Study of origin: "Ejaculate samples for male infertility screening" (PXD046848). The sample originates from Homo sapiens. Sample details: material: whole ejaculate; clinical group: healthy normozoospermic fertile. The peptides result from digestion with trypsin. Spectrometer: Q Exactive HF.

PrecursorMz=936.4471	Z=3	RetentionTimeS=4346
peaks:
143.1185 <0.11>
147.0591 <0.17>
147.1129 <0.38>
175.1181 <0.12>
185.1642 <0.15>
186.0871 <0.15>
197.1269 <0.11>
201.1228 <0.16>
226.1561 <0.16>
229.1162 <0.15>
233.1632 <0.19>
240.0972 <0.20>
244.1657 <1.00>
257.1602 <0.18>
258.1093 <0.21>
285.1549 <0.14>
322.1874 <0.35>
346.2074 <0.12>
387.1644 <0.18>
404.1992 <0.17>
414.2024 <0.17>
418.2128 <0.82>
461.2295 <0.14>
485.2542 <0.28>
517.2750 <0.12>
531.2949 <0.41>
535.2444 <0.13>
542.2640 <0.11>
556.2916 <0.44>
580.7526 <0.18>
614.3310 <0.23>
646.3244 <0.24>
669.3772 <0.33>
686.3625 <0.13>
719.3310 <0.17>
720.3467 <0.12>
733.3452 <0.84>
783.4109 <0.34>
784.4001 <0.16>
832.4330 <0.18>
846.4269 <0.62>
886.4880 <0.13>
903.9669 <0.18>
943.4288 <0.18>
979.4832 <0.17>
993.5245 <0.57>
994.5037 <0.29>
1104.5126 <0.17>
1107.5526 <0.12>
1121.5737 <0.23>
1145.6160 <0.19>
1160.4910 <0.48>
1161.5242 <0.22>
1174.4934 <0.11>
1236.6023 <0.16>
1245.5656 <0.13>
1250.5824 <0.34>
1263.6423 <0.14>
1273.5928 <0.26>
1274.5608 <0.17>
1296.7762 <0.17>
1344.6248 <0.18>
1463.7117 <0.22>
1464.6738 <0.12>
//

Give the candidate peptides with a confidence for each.
* AIHYALNC(+57.02)C(+57.02)GLAGGVEQFISDIC(+71.04)PK (good)

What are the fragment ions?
{"y_1": 147.11, "internal AGG": 186.09, "internal IS": 201.12, "y_2-H2O": 226.16, "internal VE": 229.12, "internal EQ-H2O": 240.10, "y_2": 244.17, "internal EQ": 258.11, "internal AGGV": 285.15, "b_3": 322.19, "y_3": 418.21, "b_4": 485.25, "y_4": 531.29, "b_5": 556.29, "b_10(2+)": 580.75, "y_5": 646.32, "b_6": 669.38, "y_6": 733.35, "b_7": 783.41, "y_7": 846.43, "b_8": 943.43, "y_8": 993.52, "y_9": 1121.57, "b_10": 1160.49, "b_11": 1273.59, "b_12": 1344.62, "y_13": 1463.71}